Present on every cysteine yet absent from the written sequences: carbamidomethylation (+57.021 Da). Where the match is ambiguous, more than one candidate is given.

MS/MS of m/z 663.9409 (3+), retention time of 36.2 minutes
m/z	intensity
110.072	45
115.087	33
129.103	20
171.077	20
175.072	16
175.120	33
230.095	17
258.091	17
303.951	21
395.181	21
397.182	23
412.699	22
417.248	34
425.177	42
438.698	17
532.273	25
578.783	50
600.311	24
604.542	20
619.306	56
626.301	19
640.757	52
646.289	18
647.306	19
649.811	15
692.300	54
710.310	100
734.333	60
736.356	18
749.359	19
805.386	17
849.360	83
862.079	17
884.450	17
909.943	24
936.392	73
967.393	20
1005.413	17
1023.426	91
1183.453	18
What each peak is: {"y1": 175.120, "y3": 417.248, "y4": 532.273, "y5": 619.306, "y6": 734.333, "y7": 849.360, "y8": 936.392, "y9": 1023.426, "y10": 1183.453, "y11++": 640.757, "b4": 425.177, "b7": 710.310, "b9": 967.393, "y9-H2O": 1005.413, "b7-H2O": 692.300, "b8-H2O++": 395.181, "a4": 397.182, "int. SS": 175.072, "int. PC-CO": 230.095, "int. PC": 258.091, "imm H": 110.072}
Assignment: SEAHPSTPCSSDDSDLER (confident)
Precursor mass error: -0.5 ppm
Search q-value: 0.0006
Measured neutral mass: 1988.801 Da

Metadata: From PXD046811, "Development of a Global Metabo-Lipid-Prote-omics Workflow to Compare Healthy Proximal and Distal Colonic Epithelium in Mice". Sample from Mus musculus. Recorded for this sample: genotype: wild type; health: healthy. Enzyme: trypsin. Instrument = Q Exactive HF-X; fragmentation = HCD.